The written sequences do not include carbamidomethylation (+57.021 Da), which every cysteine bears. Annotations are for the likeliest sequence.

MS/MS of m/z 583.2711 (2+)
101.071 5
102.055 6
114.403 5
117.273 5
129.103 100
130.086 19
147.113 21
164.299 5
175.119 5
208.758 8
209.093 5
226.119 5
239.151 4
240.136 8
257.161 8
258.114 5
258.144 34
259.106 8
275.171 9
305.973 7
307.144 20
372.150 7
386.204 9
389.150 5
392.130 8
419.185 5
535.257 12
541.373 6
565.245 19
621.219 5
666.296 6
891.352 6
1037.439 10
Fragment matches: 147.11 (y1), 275.17 (y2), 535.26 (y4), 666.30 (y5), 1037.44 (y8), 129.10 (y1-H2O), 130.09 (y1-NH3), 257.16 (y2-H2O), 258.14 (y2-NH3), 386.20 (y3-H2O), 226.12 (b2-NH3), 307.14 (b5-H2O++), 372.15 (int NEQ), 389.15 (int EQM), 392.13 (int MME), 101.07 (Imm-Q), 102.06 (Imm-E)
Sequence: KNEQMMEQK, probability 99%
Modifications: none | Bonds covered: 5 of 8 | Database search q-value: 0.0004 | Protein match: Guanylate-binding protein 1 (GBP1, P32455) | Species: Homo sapiens | Precursor neutral mass: 1164.528 Da

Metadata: The sample was obtained from Homo sapiens. Conditions of this sample: run type: fraction series; material: kidney cortex biopsy, pooled; fraction: gel slice 11. Protein cleavage by trypsin. The instrument used was Q Exactive HF.